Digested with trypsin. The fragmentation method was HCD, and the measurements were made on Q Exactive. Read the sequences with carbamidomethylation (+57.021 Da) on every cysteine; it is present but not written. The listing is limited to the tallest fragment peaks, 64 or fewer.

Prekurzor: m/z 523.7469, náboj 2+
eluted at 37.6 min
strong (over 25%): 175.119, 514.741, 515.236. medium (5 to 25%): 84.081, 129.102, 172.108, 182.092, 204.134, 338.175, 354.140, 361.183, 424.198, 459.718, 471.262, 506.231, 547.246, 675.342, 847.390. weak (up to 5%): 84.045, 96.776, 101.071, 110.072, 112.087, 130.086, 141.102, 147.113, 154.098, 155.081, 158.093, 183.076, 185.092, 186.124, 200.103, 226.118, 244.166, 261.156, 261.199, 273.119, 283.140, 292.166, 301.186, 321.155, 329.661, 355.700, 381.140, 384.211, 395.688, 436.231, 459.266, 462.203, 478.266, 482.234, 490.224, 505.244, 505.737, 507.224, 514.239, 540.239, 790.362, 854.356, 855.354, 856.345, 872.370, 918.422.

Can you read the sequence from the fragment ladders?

The 2+ precursor at m/z 523.7469 corresponds to a neutral mass of 1045.479 Da.

y ladder from the C-terminus, baseline water + proton = 19.018:
y1 175.119: +156.101 = R
y ion 361.183: +186.064 = a gap (could be W, or A + D, or E + G, in either order)
y ion 490.224: +129.041 = E
y ion 547.246: +57.022 = G
y ion 675.342: +128.096 = K
y ion 790.362: +115.020 = D
y ion 847.390: +57.028 = G
y ion 918.422: +71.032 = A
Taking the last y ion from MH+ leaves 128.06 = Q

b-ion series, N-terminus onward, starting at 1.007 (a proton):
b2 200.103: +199.096 = a gap (could be A + Q, in either order)
b ion 872.370: +672.267 = a gap, left open
Subtracting water and the last b ion from MH+: 156.11 = R

Partial sequence: QAGDKGE[186.064]R.

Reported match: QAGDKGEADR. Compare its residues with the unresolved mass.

186.064 = AD (calculated 186.064)
Whole peptide: calculated 1045.479 Da, measured 1045.479.

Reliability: high, 99%
Annotation: 84.045 imm. E-H2O; 84.081 imm. K-NH3; 101.071 a(1)+; 112.087 imm. R-NH3; 158.093 y(1)-NH3+; 172.108 a(2)+; 175.119 y(1)+; 182.092 b(2)-H2O+; 183.076 b(2)-NH3+; 186.124 int. KG; 200.103 b(2)+; 273.119 y(2)-NH3+; 329.661 y(6)-NH3++; 338.175 y(6)++; 354.140 b(4)-H2O+; 361.183 y(3)+; 395.688 y(7)++; 424.198 y(8)++; 459.718 y(9)++; 482.234 b(5)-H2O+; 490.224 y(4)+; 514.741 prec-H2O++; 515.236 prec-NH3++; 540.239 b(6)-NH3+; 547.246 y(5)+; 675.342 y(6)+; 790.362 y(7)+; 847.390 y(8)+; 854.356 b(9)-H2O+; 855.354 b(9)-NH3+; 872.370 b(9)+; 918.422 y(9)+